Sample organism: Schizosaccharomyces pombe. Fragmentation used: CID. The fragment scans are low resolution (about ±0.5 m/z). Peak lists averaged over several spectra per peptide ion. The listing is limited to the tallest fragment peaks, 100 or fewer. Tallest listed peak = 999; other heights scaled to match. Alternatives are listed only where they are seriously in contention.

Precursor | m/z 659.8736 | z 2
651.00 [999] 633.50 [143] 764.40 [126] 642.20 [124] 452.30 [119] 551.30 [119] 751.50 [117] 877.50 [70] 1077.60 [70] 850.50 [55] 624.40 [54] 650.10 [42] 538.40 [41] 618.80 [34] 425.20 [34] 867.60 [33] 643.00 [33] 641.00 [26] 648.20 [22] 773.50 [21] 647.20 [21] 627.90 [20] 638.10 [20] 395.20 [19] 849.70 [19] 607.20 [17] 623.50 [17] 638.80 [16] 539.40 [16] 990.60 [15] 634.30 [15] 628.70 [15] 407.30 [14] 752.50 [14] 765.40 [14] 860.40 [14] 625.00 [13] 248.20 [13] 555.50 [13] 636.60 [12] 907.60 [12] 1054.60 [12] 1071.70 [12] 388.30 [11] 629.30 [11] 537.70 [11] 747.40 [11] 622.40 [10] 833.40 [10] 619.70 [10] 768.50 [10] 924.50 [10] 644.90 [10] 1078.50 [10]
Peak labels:
m/z 452.30: y4
m/z 551.30: y5 +V
m/z 764.40: y7 +NV
m/z 877.50: y8 +L
m/z 1077.60: y10 +SL
m/z 867.60: b8
m/z 425.20: b4-NH3
m/z 538.40: b5-NH3
m/z 751.50: b7-NH3
m/z 850.50: b8-NH3
m/z 651.00: precursor-H2O 2+
m/z 539.40: b5-NH3 13C
m/z 752.50: b7-NH3 13C
m/z 765.40: y7 13C
m/z 1078.50: y10 13C
Proposed sequence: QLSLLNVVGM[+15.9949]TK (99%)
Modifications: oxidation on M10 | Formula: C57H103N15O18S | Intensity explained: 67% | Bond coverage: 5 of 11 | From protein: Vacuolar calcium ion transporter (vcx1, O59768) | Location: 43-54 | Species: Schizosaccharomyces pombe